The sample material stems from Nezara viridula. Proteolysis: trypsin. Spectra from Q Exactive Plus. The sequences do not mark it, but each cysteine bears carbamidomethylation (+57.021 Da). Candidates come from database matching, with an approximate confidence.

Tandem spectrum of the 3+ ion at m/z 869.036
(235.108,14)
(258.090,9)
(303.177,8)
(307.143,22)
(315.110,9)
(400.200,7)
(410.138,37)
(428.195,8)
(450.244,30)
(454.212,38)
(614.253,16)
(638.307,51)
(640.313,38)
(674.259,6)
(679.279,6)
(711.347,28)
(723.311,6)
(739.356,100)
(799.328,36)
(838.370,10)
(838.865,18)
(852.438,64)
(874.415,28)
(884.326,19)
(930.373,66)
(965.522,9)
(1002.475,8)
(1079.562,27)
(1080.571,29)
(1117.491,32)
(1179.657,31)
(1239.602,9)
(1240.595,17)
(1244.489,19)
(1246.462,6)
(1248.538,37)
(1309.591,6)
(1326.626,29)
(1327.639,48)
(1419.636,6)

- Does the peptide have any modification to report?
  No reportable modification.

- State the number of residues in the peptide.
  It has 22 residues.

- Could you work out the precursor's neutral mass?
  2604.086 Da. Working: subtract the proton mass 1.00728 from the m/z, then multiply by 3.

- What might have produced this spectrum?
  AEHEFANMPCGIMDQYASVFCK, 0.99

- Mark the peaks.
  307.143 (y2), 315.110 (internal PCG), 428.195 (internal PCGI), 454.212 (y3), 614.253 (b5), 640.313 (y5), 674.259 (internal PCGIMD), 679.279 (b12^2), 711.347 (y6), 799.328 (b7), 838.370 (y14^2), 838.865 (y14^2 M+1), 874.415 (y7), 930.373 (b8), 1002.475 (y8), 1117.491 (y9), 1244.489 (b11), 1248.538 (y10)

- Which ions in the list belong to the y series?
  y2, y3, y5, y6, y7, y8, y9, y10 and y14.